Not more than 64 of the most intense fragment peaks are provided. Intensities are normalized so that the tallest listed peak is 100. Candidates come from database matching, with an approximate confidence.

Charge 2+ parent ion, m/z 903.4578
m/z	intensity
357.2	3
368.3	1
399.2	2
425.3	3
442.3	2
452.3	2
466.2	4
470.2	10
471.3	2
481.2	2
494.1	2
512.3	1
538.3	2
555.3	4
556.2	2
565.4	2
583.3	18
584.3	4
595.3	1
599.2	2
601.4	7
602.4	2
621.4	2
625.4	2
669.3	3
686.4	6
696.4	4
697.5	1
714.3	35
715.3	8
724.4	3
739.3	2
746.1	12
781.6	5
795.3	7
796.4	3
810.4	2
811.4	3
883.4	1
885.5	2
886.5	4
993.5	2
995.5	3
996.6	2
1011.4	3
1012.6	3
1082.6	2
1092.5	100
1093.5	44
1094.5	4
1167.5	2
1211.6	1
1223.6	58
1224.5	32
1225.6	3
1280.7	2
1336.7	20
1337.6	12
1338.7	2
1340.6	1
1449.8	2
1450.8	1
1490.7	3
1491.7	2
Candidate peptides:
1. GLDALIMPSIAEESFGR (confidence 0.99)
Mods: none
Formula: C79H128N20O26S
Theoretical neutral mass: 1804.9029 Da
Mass error: -1.0 ppm
Intensity explained: 81%
Backbone bonds with an ion: 9 of 16
Observed mass: 1804.901 Da
Fragment ions: 1092.5 (y10), 1223.6 (y11), 1093.5 (y10 isotope), 714.3 (b7), 1224.5 (y11 isotope), 1336.7 (y12), 583.3 (b6), 1337.6 (y12 isotope), 470.2 (b5), 715.3 (b7 isotope), 795.3 (y7), 686.4 (a7), 584.3 (b6 isotope), 696.4 (b7-H2O), 466.2 (y4), 555.3 (a6), 995.5 (y9), 357.2 (b4), 811.4 (b8), 796.4 (y7 isotope), 724.4 (y6), 442.3 (a5), 471.3 (b5 isotope), 1082.6 (b11), 996.6 (y9 isotope), 993.5 (b10-H2O), 1340.6 (b13), 1211.6 (b12), 697.5 (b7-H2O isotope)

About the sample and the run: Conditions of this sample: run type: fraction series; organism: Methanosaeta and Candidatus Velamenicoccus archaeovorus (enrichment culture); material: cells; medium: methanogenic medium with limonene as carbon source; extract: 10 000 S pellet (10kS cells); fraction: gel slice 01. Proteins were cut into peptides with trypsin. Mass spectrometer LTQ Orbitrap Velos, fragmentation CID. Low-resolution MS/MS; allow 0.5 m/z on fragment masses.